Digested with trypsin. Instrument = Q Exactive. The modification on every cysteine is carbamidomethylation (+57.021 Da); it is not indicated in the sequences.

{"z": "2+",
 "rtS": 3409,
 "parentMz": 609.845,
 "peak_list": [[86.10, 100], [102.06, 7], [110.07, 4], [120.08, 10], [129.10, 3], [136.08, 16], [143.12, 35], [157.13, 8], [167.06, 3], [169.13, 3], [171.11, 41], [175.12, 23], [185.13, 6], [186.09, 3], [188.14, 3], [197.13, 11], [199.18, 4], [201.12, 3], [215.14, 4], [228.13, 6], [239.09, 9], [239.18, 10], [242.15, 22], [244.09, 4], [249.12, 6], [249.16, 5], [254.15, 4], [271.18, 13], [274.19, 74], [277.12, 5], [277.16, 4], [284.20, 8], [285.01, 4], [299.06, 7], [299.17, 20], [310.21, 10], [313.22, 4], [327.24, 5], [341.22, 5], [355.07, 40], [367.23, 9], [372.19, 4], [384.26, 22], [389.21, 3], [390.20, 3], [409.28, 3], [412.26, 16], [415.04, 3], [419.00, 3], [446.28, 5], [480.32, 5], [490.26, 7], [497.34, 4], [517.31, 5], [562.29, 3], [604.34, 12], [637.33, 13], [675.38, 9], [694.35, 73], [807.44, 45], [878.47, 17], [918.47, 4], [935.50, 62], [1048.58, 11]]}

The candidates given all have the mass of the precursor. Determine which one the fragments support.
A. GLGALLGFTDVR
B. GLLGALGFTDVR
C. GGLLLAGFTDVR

B, which is GLLGALGFTDVR.

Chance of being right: 99%
Fragment annotation: 175.12 (y1), 274.19 (y2), 389.21 (y3), 490.26 (y4), 637.33 (y5), 694.35 (y6), 807.44 (y7), 878.47 (y8), 935.50 (y9), 1048.58 (y10), 171.11 (b2), 284.20 (b3), 341.22 (b4), 412.26 (b5), 372.19 (y3-NH3), 918.47 (y9-NH3), 143.12 (a2), 313.22 (a4), 384.26 (a5), 157.13 (internal AL-CO), 185.13 (internal AL), 242.15 (internal LGA), 249.12 (internal FT), 299.17 (internal GALG), 86.10 (L/I immonium), 120.08 (F immonium)
Apparently also in the isolation window: EFLIYLENEASASAIR (3+), giving 277.12 (b2), 390.20 (b3), 517.31 (y5), 604.34 (y6), 675.38 (y7)